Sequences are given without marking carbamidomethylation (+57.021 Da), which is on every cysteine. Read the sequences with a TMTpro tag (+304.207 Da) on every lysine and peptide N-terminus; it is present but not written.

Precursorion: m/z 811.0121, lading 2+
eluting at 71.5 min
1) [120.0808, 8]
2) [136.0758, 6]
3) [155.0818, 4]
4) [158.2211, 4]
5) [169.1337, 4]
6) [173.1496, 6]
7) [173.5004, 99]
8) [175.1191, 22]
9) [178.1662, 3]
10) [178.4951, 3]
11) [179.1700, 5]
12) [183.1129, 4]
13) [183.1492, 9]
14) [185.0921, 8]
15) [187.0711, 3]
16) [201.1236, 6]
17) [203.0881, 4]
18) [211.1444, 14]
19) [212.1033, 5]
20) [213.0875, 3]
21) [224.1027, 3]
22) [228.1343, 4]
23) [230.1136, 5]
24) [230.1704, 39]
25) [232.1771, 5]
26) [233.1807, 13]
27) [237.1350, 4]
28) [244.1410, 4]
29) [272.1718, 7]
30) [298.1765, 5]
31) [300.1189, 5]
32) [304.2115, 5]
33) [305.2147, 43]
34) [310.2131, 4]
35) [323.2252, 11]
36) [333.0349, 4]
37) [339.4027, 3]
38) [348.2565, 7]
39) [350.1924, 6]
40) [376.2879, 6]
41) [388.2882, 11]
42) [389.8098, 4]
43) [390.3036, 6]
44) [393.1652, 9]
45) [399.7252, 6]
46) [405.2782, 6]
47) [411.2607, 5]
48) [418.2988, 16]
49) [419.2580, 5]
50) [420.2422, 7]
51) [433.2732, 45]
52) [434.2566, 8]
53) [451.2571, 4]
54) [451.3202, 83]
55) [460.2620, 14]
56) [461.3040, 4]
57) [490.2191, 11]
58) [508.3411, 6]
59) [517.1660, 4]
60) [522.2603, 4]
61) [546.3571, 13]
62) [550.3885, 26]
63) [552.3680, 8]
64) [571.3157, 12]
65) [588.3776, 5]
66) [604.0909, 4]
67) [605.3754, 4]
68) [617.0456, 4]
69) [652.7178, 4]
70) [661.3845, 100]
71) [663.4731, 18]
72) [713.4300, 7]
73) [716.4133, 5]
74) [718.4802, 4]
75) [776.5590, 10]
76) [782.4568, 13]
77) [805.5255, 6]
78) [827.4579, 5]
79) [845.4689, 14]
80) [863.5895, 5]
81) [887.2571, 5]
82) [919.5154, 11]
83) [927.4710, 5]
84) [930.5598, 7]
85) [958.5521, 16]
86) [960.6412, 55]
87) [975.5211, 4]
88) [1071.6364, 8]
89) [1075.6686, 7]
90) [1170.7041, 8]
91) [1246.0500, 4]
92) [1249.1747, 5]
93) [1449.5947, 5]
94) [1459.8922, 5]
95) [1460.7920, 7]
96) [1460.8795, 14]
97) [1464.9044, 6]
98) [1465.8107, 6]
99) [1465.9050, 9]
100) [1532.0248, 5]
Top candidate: QLDPSLLVK [99%]
Modified residues: only the fixed ones | Chemical formula: C62[13C]14H131N13[15N]4O20 | Mass error: -0.7 ppm | Share of listed intensity explained: 43% | Bond coverage: 8 of 8 | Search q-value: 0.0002
Fragment matches:
ion	m/z
PSL internal	298.1765
DPS internal	300.1189
cleaved tag	305.2147
a1	405.2782
PSLL internal	411.2607
b1	433.2732
y1	451.3202
b2	546.3571
y2	550.3885
b3	661.3845
y3	663.4731
y4	776.5590
b5-18	827.4579
b5	845.4689
y5	863.5895
a6	930.5598
b6	958.5521
y6	960.6412
b7	1071.6364
y7	1075.6686
b8	1170.7041

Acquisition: organism=Rattus norvegicus. Brain proteomes of two parental rat strains and 29 HXB/BXH recombinant inbred strains were profiled by TMT-based proteomics to map genetic regulation of protein expression. Runs are fractions of pooled TMT-labelled samples, so individual strains are mixed within each run. Sample details: material: whole brain. Enzyme used for proteolysis: trypsin. Data were collected with HCD fragmentation on Orbitrap Fusion.